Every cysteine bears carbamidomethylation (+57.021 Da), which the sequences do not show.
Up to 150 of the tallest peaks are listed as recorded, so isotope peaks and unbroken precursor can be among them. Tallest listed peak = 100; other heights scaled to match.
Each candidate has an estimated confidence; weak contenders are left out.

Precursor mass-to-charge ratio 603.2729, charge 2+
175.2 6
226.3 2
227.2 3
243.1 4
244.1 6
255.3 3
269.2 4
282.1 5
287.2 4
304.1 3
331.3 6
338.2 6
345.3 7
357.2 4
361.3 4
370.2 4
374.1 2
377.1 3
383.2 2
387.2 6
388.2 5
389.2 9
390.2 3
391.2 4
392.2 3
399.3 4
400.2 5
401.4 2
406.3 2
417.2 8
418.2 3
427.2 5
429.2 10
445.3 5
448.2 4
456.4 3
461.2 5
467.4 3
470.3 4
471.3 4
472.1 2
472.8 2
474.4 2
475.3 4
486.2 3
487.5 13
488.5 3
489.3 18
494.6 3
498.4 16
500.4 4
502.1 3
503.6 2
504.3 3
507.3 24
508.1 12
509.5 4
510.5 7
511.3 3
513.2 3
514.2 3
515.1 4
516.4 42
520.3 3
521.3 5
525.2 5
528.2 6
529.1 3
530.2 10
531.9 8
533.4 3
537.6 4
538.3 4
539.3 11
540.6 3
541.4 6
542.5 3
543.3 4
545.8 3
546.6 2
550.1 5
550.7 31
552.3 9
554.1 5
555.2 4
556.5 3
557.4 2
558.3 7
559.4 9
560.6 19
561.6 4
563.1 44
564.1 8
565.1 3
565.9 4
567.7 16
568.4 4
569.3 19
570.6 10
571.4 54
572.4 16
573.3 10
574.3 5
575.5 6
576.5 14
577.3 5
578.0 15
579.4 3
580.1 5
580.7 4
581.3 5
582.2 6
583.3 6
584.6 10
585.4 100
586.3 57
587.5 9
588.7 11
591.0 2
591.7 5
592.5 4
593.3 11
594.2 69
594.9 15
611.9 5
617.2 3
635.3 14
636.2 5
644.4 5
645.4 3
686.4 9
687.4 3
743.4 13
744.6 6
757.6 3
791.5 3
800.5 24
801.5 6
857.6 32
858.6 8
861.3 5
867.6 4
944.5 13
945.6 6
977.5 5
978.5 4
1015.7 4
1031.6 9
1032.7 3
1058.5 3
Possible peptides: {"SSSSGGGDPEGLR": 0.99}
Modified residues: none
Elemental formula: C46H76N16O22
Calculated monoisotopic mass: 1204.5320 Da
Bonds covered: 9 of 12
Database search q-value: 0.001
From protein: Monofunctional C1-tetrahydrofolate synthase, mitochondrial (Mthfd1l, Q3V3R1)
Location: 35-47
Protein's organism: Mus musculus
Precursor neutral mass: 1204.531 Da
Identified fragments: y3+ 345.3, b5-NH3+ 389.2, b5-NH3+ isotope 390.2, b5+ 406.3, y9++ 429.2, b6-H2O+ 445.3, y4-H2O+ 456.4, y4+ 474.4, y11++ 516.4, b7+ 520.3, y5+ 571.4, y5+ isotope 572.4, precursor-H2O++ 594.2, b8+ 635.3, b8+ isotope 636.2, y6+ 686.4, y6+ isotope 687.4, y7+ 743.4, y7+ isotope 744.6, y8+ 800.5, y8+ isotope 801.5, y9+ 857.6, y9+ isotope 858.6, b10+ 861.3, y10+ 944.5, y10+ isotope 945.6, y11+ 1031.6, y11+ isotope 1032.7

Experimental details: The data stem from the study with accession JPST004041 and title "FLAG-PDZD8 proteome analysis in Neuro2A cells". Sample species: Mus musculus. Sample details: strain: Neuro2A; material: cells; extract: anti-FLAG immunoprecipitate, SDS-PAGE. Proteolytic enzyme: trypsin. Instrument of acquisition: LTQ Orbitrap. Low-resolution MS/MS; allow 0.5 m/z on fragment masses.